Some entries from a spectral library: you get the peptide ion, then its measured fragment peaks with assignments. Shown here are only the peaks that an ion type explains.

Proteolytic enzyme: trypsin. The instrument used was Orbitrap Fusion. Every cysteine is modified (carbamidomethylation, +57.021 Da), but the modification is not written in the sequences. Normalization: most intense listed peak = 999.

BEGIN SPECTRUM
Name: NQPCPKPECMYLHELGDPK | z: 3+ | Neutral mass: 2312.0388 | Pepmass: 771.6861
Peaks
> mz: 1588.713, int: 48 (y13)
> mz: 1570.703, int: 81 (y13-H2O)
> mz: 1518.661, int: 33 (b12)
> mz: 1035.446, int: 66 (b17^2)
> mz: 1026.941, int: 53 (b17-NH3^2)
> mz: 978.928, int: 18 (y16-NH3^2)
> mz: 907.935, int: 82 (y15^2 iso1)
> mz: 907.434, int: 54 (y15^2)
> mz: 892.882, int: 47 (b14^2)
> mz: 884.368, int: 19 (b14-NH3^2)
> mz: 828.367, int: 67 (b13^2)
> mz: 795.402, int: 46 (y7)
> mz: 794.863, int: 43 (y13^2)
> mz: 785.857, int: 54 (y13-H2O^2)
> mz: 737.329, int: 29 (y12-H2O^2)
> mz: 658.343, int: 32 (y6)
> mz: 529.301, int: 24 (y5)
> mz: 483.239, int: 43 (int. PCPK)
> mz: 416.215, int: 24 (y4)
> mz: 386.186, int: 28 (int. CPK)
> mz: 380.193, int: 24 (int. LHE)
> mz: 340.162, int: 24 (b3)
> mz: 267.108, int: 36 (int. HE)
> mz: 258.090, int: 169 (int. PC)
> mz: 251.149, int: 19 (int. LH)
> mz: 244.165, int: 999 (y2)
> mz: 243.108, int: 196 (b2)
> mz: 230.095, int: 110 (int. PC-CO)
> mz: 227.139, int: 18 (y2-NH3)
> mz: 226.155, int: 313 (y2-H2O)
> mz: 226.082, int: 174 (b2-NH3)
> mz: 147.113, int: 134 (y1)
> mz: 136.076, int: 25 (imm. Y)
> mz: 130.086, int: 28 (y1-NH3)
> mz: 129.102, int: 181 (y1-H2O)
END SPECTRUM
How sure: 0.99

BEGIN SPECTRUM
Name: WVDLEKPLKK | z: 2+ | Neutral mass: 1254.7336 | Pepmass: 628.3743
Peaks
> mz: 1069.659, int: 218 (y9)
> mz: 970.591, int: 761 (y8)
> mz: 964.511, int: 33 (b8-NH3)
> mz: 953.568, int: 37 (y8-NH3)
> mz: 952.581, int: 60 (y8-H2O)
> mz: 855.565, int: 240 (y7)
> mz: 742.481, int: 145 (y6)
> mz: 724.471, int: 45 (y6-H2O)
> mz: 619.859, int: 46 (parent-NH3^2)
> mz: 613.438, int: 234 (y5)
> mz: 535.336, int: 68 (y9^2)
> mz: 485.801, int: 60 (y8^2)
> mz: 485.344, int: 771 (y4)
> mz: 468.280, int: 33 (int. LEKP)
> mz: 467.333, int: 121 (y4-H2O)
> mz: 457.229, int: 54 (int. VDLE)
> mz: 428.286, int: 40 (y7^2)
> mz: 401.181, int: 175 (b3)
> mz: 388.291, int: 47 (y3)
> mz: 358.160, int: 89 (int. DLE)
> mz: 339.238, int: 422 (int. KPL)
> mz: 328.186, int: 35 (int. VDL)
> mz: 286.155, int: 110 (b2)
> mz: 275.207, int: 172 (y2)
> mz: 258.159, int: 999 (a2)
> mz: 258.145, int: 67 (int. EK)
> mz: 257.197, int: 44 (y2-H2O)
> mz: 242.186, int: 64 (int. LK)
> mz: 240.134, int: 202 (int. EK-H2O)
> mz: 229.118, int: 102 (int. DL)
> mz: 211.144, int: 125 (int. PL)
> mz: 201.123, int: 118 (int. DL-CO)
> mz: 183.149, int: 68 (int. PL-CO)
> mz: 159.092, int: 764 (imm. W)
> mz: 147.113, int: 177 (y1)
> mz: 130.086, int: 128 (y1-NH3)
> mz: 129.102, int: 719 (y1-H2O)
END SPECTRUM
How sure: 0.99

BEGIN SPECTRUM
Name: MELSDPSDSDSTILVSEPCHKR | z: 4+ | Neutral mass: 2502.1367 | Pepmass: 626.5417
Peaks
> mz: 1125.587, int: 306 (y9)
> mz: 1012.497, int: 501 (y8)
> mz: 913.433, int: 999 (y7)
> mz: 872.922, int: 229 (y15^2 iso1)
> mz: 872.419, int: 191 (y15^2)
> mz: 826.398, int: 191 (y6)
> mz: 815.406, int: 228 (y14^2 iso1)
> mz: 814.910, int: 191 (y14^2)
> mz: 771.390, int: 149 (y13^2)
> mz: 697.356, int: 726 (y5)
> mz: 670.862, int: 135 (y11^2 iso1)
> mz: 670.363, int: 134 (y11^2)
> mz: 619.836, int: 263 (y10^2)
> mz: 576.232, int: 566 (b5)
> mz: 563.295, int: 579 (y9^2)
> mz: 558.223, int: 191 (b5-H2O)
> mz: 506.752, int: 377 (y8^2)
> mz: 502.177, int: 217 (int. PSDSD)
> mz: 457.220, int: 242 (y7^2)
> mz: 374.174, int: 153 (b3)
> mz: 349.181, int: 213 (y5^2)
> mz: 300.118, int: 191 (int. SDP)
> mz: 282.108, int: 199 (int. SDP-H2O)
> mz: 261.090, int: 649 (b2)
> mz: 233.095, int: 335 (a2)
> mz: 175.119, int: 337 (y1)
END SPECTRUM
How sure: 0.99